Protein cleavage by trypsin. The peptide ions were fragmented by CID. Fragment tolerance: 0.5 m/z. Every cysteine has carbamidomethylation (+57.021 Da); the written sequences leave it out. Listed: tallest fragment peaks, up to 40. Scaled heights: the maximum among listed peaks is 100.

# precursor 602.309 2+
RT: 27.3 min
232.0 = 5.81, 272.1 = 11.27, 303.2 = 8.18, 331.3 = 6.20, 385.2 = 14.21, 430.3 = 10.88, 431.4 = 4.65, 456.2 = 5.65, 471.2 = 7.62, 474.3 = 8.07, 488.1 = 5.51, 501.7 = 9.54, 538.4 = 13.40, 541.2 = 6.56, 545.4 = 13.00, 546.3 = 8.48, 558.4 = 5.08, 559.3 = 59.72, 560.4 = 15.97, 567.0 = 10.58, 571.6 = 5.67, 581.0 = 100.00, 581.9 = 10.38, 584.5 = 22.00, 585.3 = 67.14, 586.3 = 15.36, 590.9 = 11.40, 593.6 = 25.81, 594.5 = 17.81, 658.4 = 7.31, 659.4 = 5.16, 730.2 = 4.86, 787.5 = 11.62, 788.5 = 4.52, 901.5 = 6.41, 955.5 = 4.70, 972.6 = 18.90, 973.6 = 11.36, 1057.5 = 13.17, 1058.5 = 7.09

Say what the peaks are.
b2 = 232.0; b3-NH3 = 272.1; y3 = 303.2; y7-H2O^2 = 385.2; y4-H2O = 456.2; y4 = 474.3; y5 = 545.4; y10^2 = 567.0; prec-H2O^2 = 593.6; y6 = 658.4; b7 = 730.2; y7 = 787.5; y7 isotope = 788.5; b8 = 901.5; y9-NH3 = 955.5; y9 = 972.6; y9 isotope = 973.6; b10 = 1057.5; b10 isotope = 1058.5

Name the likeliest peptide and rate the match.
ACGQEIAK(carb)GVK
Estimated probability: 0.90